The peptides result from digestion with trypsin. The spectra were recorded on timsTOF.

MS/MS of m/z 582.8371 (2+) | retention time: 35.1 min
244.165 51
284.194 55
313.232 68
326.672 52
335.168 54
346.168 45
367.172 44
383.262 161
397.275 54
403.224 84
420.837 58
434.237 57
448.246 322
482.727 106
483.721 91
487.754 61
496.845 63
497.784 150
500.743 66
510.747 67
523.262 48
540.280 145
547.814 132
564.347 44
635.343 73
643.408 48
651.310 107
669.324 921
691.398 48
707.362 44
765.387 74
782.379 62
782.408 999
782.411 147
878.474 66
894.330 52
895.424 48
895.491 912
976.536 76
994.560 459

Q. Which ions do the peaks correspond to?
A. [(403.22, "y3 +VER"), (540.28, "y4 +H"), (669.32, "y5 +E"), (335.17, "y5 2+"), (782.41, "y6 +L"), (895.49, "y7 +L"), (448.25, "y7 2+"), (994.56, "y8 +V"), (497.78, "y8 2+"), (383.26, "b4"), (523.26, "y4-NH3"), (651.31, "y5-H2O"), (765.39, "y6-NH3"), (878.47, "y7-NH3"), (976.54, "y8-H2O")]

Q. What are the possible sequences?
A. AVVLLEHVER
Estimated confidence: 99%
Close rivals: nothing close

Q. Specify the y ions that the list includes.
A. y3, y4, y5, y6, y7 and y8.

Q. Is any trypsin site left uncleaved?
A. None were missed.

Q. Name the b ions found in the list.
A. b4.

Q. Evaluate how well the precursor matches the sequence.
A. By calculation the m/z is 582.8404, which means an error of -5.7 ppm.